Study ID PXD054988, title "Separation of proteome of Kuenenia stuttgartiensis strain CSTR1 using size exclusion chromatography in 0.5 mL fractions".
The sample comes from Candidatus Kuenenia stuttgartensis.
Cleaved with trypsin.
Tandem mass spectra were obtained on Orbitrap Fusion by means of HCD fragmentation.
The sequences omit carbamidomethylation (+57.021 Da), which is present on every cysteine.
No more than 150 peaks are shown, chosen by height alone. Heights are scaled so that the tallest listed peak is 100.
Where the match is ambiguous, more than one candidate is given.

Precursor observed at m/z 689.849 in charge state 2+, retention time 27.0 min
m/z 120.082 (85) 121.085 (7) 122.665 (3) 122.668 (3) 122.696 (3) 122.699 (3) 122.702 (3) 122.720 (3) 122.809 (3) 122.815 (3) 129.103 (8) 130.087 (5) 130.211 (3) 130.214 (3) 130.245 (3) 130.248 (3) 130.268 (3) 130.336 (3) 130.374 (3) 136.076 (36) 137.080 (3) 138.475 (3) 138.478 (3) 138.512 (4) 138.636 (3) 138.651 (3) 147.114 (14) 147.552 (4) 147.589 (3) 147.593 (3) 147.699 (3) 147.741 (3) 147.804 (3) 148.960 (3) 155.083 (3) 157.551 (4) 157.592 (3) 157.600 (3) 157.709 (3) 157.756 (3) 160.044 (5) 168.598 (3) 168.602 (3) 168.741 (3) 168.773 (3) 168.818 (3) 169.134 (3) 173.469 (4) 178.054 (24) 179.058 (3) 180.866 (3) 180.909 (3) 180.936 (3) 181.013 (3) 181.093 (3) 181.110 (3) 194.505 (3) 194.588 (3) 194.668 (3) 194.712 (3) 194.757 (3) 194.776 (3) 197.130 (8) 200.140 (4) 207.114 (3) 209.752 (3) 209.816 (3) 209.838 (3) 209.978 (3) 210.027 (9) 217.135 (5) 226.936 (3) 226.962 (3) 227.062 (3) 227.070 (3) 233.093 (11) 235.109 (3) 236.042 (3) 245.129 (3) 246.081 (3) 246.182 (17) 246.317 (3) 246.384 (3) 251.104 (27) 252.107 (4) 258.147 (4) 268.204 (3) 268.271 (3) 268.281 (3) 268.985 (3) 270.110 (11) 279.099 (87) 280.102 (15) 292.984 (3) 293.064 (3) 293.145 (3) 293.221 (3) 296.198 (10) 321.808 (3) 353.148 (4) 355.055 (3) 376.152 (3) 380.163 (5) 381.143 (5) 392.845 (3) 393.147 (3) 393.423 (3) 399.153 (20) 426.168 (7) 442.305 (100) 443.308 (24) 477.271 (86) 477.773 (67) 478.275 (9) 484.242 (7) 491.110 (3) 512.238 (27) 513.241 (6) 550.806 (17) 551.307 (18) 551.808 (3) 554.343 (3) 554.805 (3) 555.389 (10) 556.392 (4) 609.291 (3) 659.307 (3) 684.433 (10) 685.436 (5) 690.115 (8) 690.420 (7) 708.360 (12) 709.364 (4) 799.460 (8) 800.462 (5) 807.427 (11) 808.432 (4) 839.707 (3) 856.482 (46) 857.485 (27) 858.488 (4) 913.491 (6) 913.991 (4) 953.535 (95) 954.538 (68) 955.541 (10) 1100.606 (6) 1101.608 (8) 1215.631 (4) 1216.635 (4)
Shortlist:
1) YDFPGDEIPVVK 99%
Matched intensity: 73% | Bond coverage: 10 of 11 | Precursor neutral mass: 1377.683 Da | Order taken from the database: P9-V10
Peak assignments:
147.114	y1
246.182	y2
442.305	y4
555.389	y5
684.433	y6
799.460	y7
856.482	y8
953.535	y9
477.271	y9++
1100.606	y10
550.806	y10++
1215.631	y11
279.099	b2
426.168	b3
129.103	y1-H2O
130.087	y1-NH3
251.104	a2
155.083	internal PG
169.134	internal PV-CO
197.130	internal PV
217.135	internal FP-CO
245.129	internal FP
270.110	internal PGD
296.198	internal PVV
399.153	internal PGDE
512.238	internal PGDEI
609.291	internal PGDEIP
120.082	Imm-F
136.076	Imm-Y
121.085	Imm-F isotope
137.080	Imm-Y isotope
252.107	a2 isotope
280.102	b2 isotope
443.308	y4 isotope
477.773	y9++ isotope
478.275	y9++ 2nd isotope
513.241	internal PGDEI isotope
551.307	y10++ isotope
551.808	y10++ 2nd isotope
556.392	y5 isotope
685.436	y6 isotope
800.462	y7 isotope
857.485	y8 isotope
858.488	y8 2nd isotope
954.538	y9 isotope
955.541	y9 2nd isotope
1101.608	y10 isotope
1216.635	y11 isotope